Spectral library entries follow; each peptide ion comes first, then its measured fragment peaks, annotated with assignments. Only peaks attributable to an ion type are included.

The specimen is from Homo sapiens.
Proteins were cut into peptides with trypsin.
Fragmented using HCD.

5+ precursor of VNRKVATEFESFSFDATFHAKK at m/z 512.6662
110.072 : 0.03 "imm(H)"
120.081 : 1.00 "imm(F)"
129.102 : 0.12 "y1-18"
130.086 : 0.06 "y1-17"
147.113 : 0.07 "y1"
159.076 : 0.04 "int. DA-28"
173.092 : 0.03 "int. AT"
187.071 : 0.03 "int. DA"
200.139 : 0.03 "int. AK"
207.113 : 0.48 "int. SF-28"
209.103 : 0.05 "int. HA"
217.098 : 0.04 "int. SF-18"
235.107 : 0.14 "int. SF"
249.123 : 0.05 "int. TF"
263.103 : 0.07 "int. FD"
275.208 : 0.03 "y2"
277.119 : 0.06 "int. EF"
285.133 : 0.03 "int. FH"
337.197 : 0.04 "int. HAK"
346.244 : 0.05 "y3"
350.135 : 0.07 "int. SFD"
366.211 : 0.04 "y6^2"
370.220 : 0.04 "b3"
386.181 : 0.03 "int. TFH"
392.726 : 0.04 "y7-18^2"
401.732 : 0.10 "y7^2"
449.758 : 0.07 "b8^2"
457.216 : 0.05 "int. ATFH"
459.245 : 0.12 "y8^2"
483.304 : 0.09 "y4"
498.316 : 0.03 "b4"
514.288 : 0.03 "b9-18^2"
514.785 : 0.04 "b9-17^2"
523.294 : 0.06 "b9^2"
532.780 : 0.12 "y9^2"
567.290 : 0.03 "y10-18^2"
576.296 : 0.17 "y10^2"
587.815 : 0.05 "b10^2"
597.388 : 0.03 "b5"
622.321 : 0.07 "b11-18^2"
622.828 : 0.07 "b11-18^2 iso1"
630.371 : 0.08 "y5"
668.423 : 0.04 "b6"
693.350 : 0.03 "y12^2"
731.421 : 0.09 "y6"
802.456 : 0.09 "y7"
898.509 : 0.03 "b8"
917.484 : 0.12 "y8"
Certainty: confident, 99%

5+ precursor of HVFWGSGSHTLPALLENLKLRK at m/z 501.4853
60.045 : 0.05 "imm(S)"
70.066 : 0.33 "imm(P)"
72.081 : 0.13 "imm(V)"
84.045 : 0.03 "imm(E-18)"
84.081 : 0.04 "imm(K-17)"
86.097 : 1.00 "imm(L/I)"
102.055 : 0.04 "imm(E)"
110.071 : 0.15 "imm(H)"
120.081 : 0.17 "imm(F)"
129.102 : 0.08 "y1-18"
141.102 : 0.03 "int. PA-28"
145.060 : 0.03 "int. GS"
147.113 : 0.03 "y1"
159.091 : 0.10 "imm(W)"
169.096 : 0.04 "int. PA"
199.180 : 0.11 "int. LL-28"
209.139 : 0.08 "a2"
215.138 : 0.03 "int. TL"
227.175 : 0.07 "int. LL"
237.134 : 0.11 "b2"
243.132 : 0.04 "int. LE"
366.191 : 0.06 "b3-18"
384.201 : 0.04 "b3"
386.261 : 0.03 "y6^2"
416.296 : 0.03 "y3"
432.276 : 0.08 "y11^3"
442.276 : 0.03 "y7-17^2"
450.785 : 0.06 "y7^2"
507.326 : 0.14 "y8^2"
539.744 : 0.07 "b10-18^2"
544.393 : 0.03 "y4"
548.750 : 0.08 "b10^2"
563.866 : 0.11 "y9^2"
596.282 : 0.05 "b11-18^2"
597.367 : 0.03 "y16^3"
599.387 : 0.06 "y10^2"
605.289 : 0.06 "b11^2"
626.375 : 0.03 "y17^3"
645.377 : 0.06 "y18^3"
647.912 : 0.08 "y11^2"
689.334 : 0.03 "b13^2"
Certainty: confident, 99%

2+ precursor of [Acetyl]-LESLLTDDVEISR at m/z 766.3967
102.056 : 0.06 "imm(E)"
128.107 : 0.88 "a1"
175.120 : 0.34 "y1"
197.129 : 0.08 "int. LT-18"
201.124 : 0.19 "int. SL"
215.139 : 0.07 "int. LT"
244.137 : 0.06 "y2-18"
257.149 : 0.34 "a2"
262.151 : 0.10 "y2"
267.133 : 0.26 "b2-18"
285.145 : 0.56 "b2"
354.167 : 1.00 "b3-18"
372.176 : 0.73 "b3"
375.235 : 0.20 "y3"
467.249 : 0.25 "b4-18"
504.275 : 0.06 "y4"
603.347 : 0.59 "y5"
718.375 : 0.52 "y6"
833.401 : 0.25 "y7"
934.449 : 0.90 "y8"
1029.518 : 0.09 "y9-18"
1047.530 : 0.58 "y9"
1247.645 : 0.33 "y11"
Certainty: confident, 99%

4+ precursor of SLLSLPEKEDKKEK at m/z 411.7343
129.102 : 0.24 "y1-18"
130.086 : 0.05 "y1-17"
147.112 : 0.11 "y1"
173.128 : 1.00 "a2"
201.123 : 0.29 "b2"
377.538 : 0.06 "y9^3"
452.757 : 0.05 "y7^2"
508.269 : 0.06 "y8-18^2"
547.794 : 0.04 "b10-18^2"
556.799 : 0.14 "b10^2"
565.805 : 0.60 "y9^2"
599.269 : 0.06 "int. PEKED"
622.348 : 0.11 "y10^2"
665.863 : 0.19 "y11^2"
776.414 : 0.06 "y6"
904.513 : 0.08 "y7"
1130.601 : 0.05 "y9"
Certainty: confident, 99%